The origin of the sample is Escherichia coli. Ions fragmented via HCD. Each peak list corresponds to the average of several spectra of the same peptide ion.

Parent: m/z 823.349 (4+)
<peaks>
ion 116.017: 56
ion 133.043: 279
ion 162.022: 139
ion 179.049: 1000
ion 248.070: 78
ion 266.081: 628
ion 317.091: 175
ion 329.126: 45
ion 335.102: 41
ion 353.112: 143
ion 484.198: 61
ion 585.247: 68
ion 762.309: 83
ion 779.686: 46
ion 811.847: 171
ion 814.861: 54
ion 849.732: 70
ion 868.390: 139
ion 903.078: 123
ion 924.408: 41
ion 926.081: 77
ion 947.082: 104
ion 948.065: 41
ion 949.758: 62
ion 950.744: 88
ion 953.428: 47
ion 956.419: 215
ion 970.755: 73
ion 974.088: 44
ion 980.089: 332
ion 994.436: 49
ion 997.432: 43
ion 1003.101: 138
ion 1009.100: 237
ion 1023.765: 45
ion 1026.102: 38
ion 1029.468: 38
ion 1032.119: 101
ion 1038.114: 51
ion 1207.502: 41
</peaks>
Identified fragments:
ion	m/z
Imm-C(cam)	133.043
y1	179.049
y2-H2O	248.070
y2	266.081
b3-H2O	329.126
y3-H2O	335.102
y3	353.112
b4	484.198
b5	585.247
b12^2	762.309
b19^3	779.686
b13^2	811.847
b21^3	849.732
b14^2	868.390
b22^3	903.078
b16-H2O^2	953.428
b23^3	956.419
b24^3	980.089
b25^3	1009.100
b26^3	1038.114
y10	1207.502
What it could be: {"VSC(cam)HTTC(cam)YRPTC(cam)VISTC(cam)PRPLC(cam)C(cam)ASSC(cam)": 0.99}
Modified residues: carbamidomethylation on C3, carbamidomethylation on C7, carbamidomethylation on C12, carbamidomethylation on C17, carbamidomethylation on C22, carbamidomethylation on C23 and carbamidomethylation on C27; Chemical formula: C130H212N42O44S7; Calculated mass: 3289.3688 Da; Intensity explained: 73%; Backbone bonds with an ion: 13 of 26; Residues whose order the peaks leave open: V1-H4, T6-C12, S15-C17, P18-R19, P20-L21